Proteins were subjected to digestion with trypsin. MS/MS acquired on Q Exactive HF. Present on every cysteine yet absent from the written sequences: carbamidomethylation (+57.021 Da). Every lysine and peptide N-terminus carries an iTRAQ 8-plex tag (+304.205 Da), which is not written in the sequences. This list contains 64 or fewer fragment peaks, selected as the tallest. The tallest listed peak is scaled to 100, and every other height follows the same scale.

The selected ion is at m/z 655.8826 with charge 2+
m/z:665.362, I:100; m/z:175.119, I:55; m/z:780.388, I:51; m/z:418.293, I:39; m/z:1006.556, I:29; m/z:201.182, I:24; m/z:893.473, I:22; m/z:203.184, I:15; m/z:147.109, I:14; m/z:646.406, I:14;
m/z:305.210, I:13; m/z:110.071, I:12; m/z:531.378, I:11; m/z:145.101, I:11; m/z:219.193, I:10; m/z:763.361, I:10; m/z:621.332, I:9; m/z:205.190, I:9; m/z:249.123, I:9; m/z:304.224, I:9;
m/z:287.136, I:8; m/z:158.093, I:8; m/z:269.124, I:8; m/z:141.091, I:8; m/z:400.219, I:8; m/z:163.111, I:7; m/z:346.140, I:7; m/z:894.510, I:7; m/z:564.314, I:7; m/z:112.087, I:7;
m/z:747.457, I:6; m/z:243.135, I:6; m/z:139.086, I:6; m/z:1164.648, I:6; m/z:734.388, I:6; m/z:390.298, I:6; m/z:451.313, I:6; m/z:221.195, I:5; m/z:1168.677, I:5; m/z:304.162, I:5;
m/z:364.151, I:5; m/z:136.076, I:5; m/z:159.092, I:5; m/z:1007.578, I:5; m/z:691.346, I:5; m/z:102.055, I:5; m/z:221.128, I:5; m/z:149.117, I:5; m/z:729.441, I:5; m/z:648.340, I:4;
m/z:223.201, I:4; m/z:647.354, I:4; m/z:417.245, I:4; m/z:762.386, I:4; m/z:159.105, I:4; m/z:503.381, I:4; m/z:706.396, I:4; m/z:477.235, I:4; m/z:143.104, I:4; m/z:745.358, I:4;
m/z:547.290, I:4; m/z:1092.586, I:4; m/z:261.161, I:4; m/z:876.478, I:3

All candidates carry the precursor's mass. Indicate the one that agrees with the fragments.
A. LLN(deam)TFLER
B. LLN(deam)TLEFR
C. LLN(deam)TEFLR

LLN(deam)TFLER, listed as A. Count the b and y ions that match: 11 for A, 9 for B and 9 for C.

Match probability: 99%
Matched peaks:
mz,ion
102.055,E immonium
112.087,R-NH3 immonium
158.093,y1-NH3+
175.119,y1+
221.128,internal TF-CO
243.135,internal LE
249.123,internal TF
261.161,internal FL
287.136,y2-NH3+
304.162,y2+
346.140,internal N(deam)TF-H2O
364.151,internal N(deam)TF
390.298,a1+
400.219,y3-NH3+
417.245,y3+
418.293,b1+
477.235,internal LN(deam)TF
503.381,a2+
531.378,b2+
547.290,y4-NH3+
564.314,y4+
646.406,b3+
647.354,y5-H2O+
648.340,y5-NH3+
665.362,y5+
729.441,b4-H2O+
747.457,b4+
762.386,y6-H2O+
763.361,y6-NH3+
780.388,y6+
893.473,y7+